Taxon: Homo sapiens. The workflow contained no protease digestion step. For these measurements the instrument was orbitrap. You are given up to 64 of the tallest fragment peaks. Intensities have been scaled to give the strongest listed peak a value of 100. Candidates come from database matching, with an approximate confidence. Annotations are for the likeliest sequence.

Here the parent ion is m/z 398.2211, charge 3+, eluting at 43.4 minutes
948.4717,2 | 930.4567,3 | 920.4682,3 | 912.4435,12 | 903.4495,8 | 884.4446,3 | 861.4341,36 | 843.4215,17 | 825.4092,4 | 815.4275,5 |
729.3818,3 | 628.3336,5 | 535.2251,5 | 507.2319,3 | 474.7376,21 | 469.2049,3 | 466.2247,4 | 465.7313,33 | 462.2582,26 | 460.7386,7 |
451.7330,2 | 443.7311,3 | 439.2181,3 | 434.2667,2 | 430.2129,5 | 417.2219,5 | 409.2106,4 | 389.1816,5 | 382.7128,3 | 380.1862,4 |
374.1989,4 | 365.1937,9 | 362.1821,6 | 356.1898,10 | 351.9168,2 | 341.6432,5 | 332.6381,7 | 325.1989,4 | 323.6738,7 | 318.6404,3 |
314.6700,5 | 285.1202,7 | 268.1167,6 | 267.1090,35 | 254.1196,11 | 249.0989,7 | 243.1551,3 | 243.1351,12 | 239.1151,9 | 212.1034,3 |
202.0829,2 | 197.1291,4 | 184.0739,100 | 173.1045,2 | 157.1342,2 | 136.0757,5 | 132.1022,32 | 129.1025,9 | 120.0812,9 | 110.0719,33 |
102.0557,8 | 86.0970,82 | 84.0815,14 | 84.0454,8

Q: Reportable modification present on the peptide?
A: None.

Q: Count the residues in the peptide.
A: 11 residues.

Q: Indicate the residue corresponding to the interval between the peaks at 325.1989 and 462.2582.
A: The residue mass of histidine (H) is 137.0589, which matches the gap of 137.0593.

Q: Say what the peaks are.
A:
imm L/I: 86.0970
imm H: 110.0719
y1: 132.1022
internal NS-18: 184.0739
internal NS: 202.0829
b6-18^2: 314.6700
b6^2: 323.6738
b3: 325.1989
b7-18^2: 365.1937
b7^2: 374.1989
a4: 434.2667
b4: 462.2582
b9-18^2: 465.7313
b9-17^2: 466.2247
b9^2: 474.7376
b6-18: 628.3336
b7-18: 729.3818
b8-18: 843.4215
b8: 861.4341
a9: 920.4682
b9-18: 930.4567
b9: 948.4717

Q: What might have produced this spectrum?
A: APRHPSTNSLL 0.99

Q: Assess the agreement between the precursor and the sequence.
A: Expected m/z 398.2193; deviation +4.6 ppm.